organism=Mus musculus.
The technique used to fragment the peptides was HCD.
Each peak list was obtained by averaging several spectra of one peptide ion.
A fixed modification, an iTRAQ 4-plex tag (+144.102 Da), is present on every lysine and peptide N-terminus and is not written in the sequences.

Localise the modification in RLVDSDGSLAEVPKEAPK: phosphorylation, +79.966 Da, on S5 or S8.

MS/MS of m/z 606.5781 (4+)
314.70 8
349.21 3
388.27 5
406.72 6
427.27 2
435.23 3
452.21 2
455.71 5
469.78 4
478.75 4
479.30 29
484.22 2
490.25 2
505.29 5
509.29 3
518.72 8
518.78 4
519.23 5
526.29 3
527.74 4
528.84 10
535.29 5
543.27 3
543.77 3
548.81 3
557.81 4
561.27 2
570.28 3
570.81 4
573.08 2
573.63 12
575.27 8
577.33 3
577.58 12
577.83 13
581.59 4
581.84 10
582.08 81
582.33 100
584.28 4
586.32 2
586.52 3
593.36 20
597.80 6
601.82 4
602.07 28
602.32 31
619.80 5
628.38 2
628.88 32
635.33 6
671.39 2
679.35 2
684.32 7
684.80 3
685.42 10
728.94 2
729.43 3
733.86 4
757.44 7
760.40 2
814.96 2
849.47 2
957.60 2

The answer is S5, corresponding to RLVDS[Phospho]DGSLAEVPKEAPK. S5, not S8, is consistent with b6 2+ at 455.71, y12 3+ at 505.29 and y12 2+ at 757.44.

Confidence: very high
Fragment matches: {"314.70": "b4 2+", "349.21": "b5-H3PO4 2+", "388.27": "y2", "406.72": "b6-H3PO4 2+", "435.23": "b7-H3PO4 2+", "455.71": "b6 2+", "478.75": "b8-H3PO4 2+", "479.30": "y6 2+", "484.22": "b7 2+", "505.29": "y12 3+", "519.23": "b8-NH3 2+", "527.74": "b8 2+", "528.84": "y7 2+", "535.29": "b9-H3PO4 2+", "570.81": "b10-H3PO4 2+", "575.27": "b9-H2O 2+", "582.08": "precursor-H3PO4 4+", "582.33": "precursor-H3PO4 4+ M+1", "584.28": "b9 2+", "593.36": "y8 2+", "602.07": "precursor-H2O 4+", "602.32": "precursor-NH3 4+", "619.80": "b10 2+", "628.38": "b4", "628.88": "y9 2+", "635.33": "b11-H3PO4 2+", "679.35": "b16 3+", "684.32": "b11 2+", "685.42": "y10 2+", "728.94": "y11 2+", "729.43": "y11 2+ M+1", "733.86": "b12 2+", "757.44": "y12 2+", "814.96": "y13 2+", "849.47": "y14-H3PO4 2+", "957.60": "y6"}